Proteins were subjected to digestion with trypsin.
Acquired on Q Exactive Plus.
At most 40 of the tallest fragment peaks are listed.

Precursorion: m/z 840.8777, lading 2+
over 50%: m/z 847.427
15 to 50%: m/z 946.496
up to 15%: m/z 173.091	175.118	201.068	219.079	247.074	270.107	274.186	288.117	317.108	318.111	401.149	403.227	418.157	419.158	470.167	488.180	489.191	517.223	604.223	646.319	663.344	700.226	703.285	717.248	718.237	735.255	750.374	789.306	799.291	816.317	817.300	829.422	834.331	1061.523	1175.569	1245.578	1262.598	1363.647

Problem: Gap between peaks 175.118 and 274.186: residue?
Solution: The spacing comes out at 99.068. That corresponds to valine (V), residue mass 99.068.

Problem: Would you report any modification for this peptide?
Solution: No modifications to list.

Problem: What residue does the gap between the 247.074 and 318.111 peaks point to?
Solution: The residue matching the gap of 71.037 is alanine (A), residue mass 71.037.

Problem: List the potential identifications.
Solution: MDATSNDVPSPYEVR (prob. 0.99)

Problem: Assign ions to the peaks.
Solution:
173.09,AT internal
175.12,y1
219.08,a2
247.07,b2
270.11,DAT-H2O internal
274.19,y2
288.12,DAT internal
317.11,SND internal
318.11,b3
401.15,b4-H2O
403.23,y3
418.16,TSND internal
419.16,b4
488.18,b5-H2O
646.32,y5-NH3
663.34,y5
717.25,b7-H2O
718.24,b7-NH3
735.26,b7
750.37,y6
816.32,b8-H2O
817.30,b8-NH3
829.42,y7-H2O
834.33,b8
847.43,y7
946.50,y8
1061.52,y9
1175.57,y10
1245.58,y11-NH3
1262.60,y11
1363.65,y12

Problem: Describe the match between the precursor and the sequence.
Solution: The calculated m/z comes out at 840.8803, for an error of -3.1 ppm.